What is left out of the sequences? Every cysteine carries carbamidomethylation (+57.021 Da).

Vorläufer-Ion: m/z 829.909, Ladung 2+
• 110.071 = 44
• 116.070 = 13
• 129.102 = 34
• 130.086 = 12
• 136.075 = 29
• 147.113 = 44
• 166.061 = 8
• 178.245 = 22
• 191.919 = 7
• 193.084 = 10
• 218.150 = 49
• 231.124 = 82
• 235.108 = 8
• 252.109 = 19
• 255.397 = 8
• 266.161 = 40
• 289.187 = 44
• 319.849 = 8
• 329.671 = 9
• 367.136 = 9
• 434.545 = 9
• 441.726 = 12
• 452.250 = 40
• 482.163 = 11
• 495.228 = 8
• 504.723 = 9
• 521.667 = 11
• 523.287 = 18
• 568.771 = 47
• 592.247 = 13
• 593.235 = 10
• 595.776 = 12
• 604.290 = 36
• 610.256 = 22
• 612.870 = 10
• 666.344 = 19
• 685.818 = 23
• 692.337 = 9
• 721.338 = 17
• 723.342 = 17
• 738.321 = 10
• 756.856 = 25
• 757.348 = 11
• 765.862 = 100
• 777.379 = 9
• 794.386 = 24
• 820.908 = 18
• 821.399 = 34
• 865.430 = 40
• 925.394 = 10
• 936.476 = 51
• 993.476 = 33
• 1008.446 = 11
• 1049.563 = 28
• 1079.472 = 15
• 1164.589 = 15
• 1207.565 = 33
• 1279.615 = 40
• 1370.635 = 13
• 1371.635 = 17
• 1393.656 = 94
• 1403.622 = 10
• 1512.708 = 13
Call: KHNDEIAAQEAYAAK (0.99)
PTMs: none
Molecular formula: C71H111N21O25
Explained intensity: 63%
Stretches of unproven order: E5-E10
Marked peaks:
765.862 → y14++
1393.656 → y13
218.150 → y2
568.771 → b10++
289.187 → y3
147.113 → y1
110.071 → imm. H
1279.615 → y12
266.161 → b2
452.250 → y4
604.290 → b11++
129.102 → y1-H2O
821.399 → parent-NH3++
1207.565 → b11
136.075 → imm. Y
756.856 → b14++
685.818 → b12++
252.109 → internal-HN
820.908 → parent-H2O++
523.287 → y5
721.338 → b13++
1371.635 → b12 M+1
1164.589 → y11
1512.708 → b14
1370.635 → b12
595.776 → b11-NH3++
130.086 → y1-NH3
757.348 → y14-NH3++
367.136 → internal-HND
235.108 → internal-AY
495.228 → b4

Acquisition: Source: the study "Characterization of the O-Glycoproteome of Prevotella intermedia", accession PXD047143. The sample comes from Prevotella intermedia ATCC 25611 = DSM 20706. Experimental condition: strain: ATCC 25611. Protease used: trypsin. The instrument was Orbitrap Fusion Lumos.